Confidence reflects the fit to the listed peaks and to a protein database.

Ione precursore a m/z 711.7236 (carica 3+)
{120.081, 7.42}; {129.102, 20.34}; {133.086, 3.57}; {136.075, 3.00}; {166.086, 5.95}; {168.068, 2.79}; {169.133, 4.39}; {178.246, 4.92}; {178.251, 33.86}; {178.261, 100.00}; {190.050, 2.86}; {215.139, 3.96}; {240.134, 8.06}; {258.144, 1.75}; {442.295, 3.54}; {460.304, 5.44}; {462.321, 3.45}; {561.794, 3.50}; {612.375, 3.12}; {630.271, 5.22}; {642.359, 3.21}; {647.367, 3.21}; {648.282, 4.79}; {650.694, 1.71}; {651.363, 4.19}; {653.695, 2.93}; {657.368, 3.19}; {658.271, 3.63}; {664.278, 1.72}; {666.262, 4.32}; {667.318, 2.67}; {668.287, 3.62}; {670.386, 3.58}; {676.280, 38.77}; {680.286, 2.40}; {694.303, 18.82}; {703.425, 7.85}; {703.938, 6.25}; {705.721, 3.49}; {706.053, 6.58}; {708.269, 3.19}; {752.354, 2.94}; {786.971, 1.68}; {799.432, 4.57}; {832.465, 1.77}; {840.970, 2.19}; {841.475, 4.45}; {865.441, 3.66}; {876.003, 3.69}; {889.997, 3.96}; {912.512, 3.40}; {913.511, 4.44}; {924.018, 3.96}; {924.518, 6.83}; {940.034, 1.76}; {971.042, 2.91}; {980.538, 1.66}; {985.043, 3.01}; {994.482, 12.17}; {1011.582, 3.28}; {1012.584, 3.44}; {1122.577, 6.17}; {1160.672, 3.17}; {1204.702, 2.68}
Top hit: GTQGKIVDLVKELDRDTVF, probability 0.90
Modifications: none
Chemical formula: C94H157N25O31
Theoretical neutral mass: 2132.1477 Da
Source protein: Alpha-1-antitrypsin (SERPINA1, P01009)
Position in protein: 188-206
Precursor neutral mass: 2132.149 Da
Annotated peaks: [(120.081, "imm(F)"), (166.086, "y1"), (561.794, "y9^2+"), (705.721, "precursor-H2O^3+"), (706.053, "precursor-NH3^3+"), (752.354, "y6"), (799.432, "b8"), (865.441, "y7"), (912.512, "b9"), (924.018, "y16^2+"), (924.518, "y16^2+ M+1"), (994.482, "y8"), (1011.582, "b10"), (1012.584, "b10 M+1"), (1122.577, "y9")]

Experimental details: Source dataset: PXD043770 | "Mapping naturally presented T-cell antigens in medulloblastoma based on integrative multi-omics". The biological material was derived from Homo sapiens. Sample conditions: material: brain tumor tissue; clinical group: medulloblastoma; extract: HLA class II immunoprecipitation (Tü39 and L243). Note that the peptides were measured with no protease digestion. Fragmentation: HCD; instrument: Orbitrap Fusion Lumos.